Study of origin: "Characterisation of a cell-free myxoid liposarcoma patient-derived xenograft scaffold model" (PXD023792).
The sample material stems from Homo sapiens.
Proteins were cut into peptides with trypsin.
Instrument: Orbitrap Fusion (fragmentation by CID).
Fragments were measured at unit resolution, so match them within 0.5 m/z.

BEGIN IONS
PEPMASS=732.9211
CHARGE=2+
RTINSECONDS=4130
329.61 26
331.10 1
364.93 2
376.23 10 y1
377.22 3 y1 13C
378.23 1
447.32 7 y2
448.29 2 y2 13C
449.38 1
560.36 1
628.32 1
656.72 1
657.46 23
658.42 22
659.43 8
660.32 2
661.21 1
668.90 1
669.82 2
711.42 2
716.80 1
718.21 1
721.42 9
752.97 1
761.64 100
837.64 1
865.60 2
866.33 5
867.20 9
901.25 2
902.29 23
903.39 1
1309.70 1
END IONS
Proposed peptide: [TMT6plex]-IVADQLC[Methylthio]AK[TMT6plex], probability 90%
Modifications: a TMT 6/10/11-plex tag on the N-terminus, methylthio (MMTS) blocking on C7 and a TMT 6/10/11-plex tag on K9
Theoretical neutral mass: 1463.8246 Da
Mass error: +2.1 ppm
Backbone bonds with an ion: 2 of 8
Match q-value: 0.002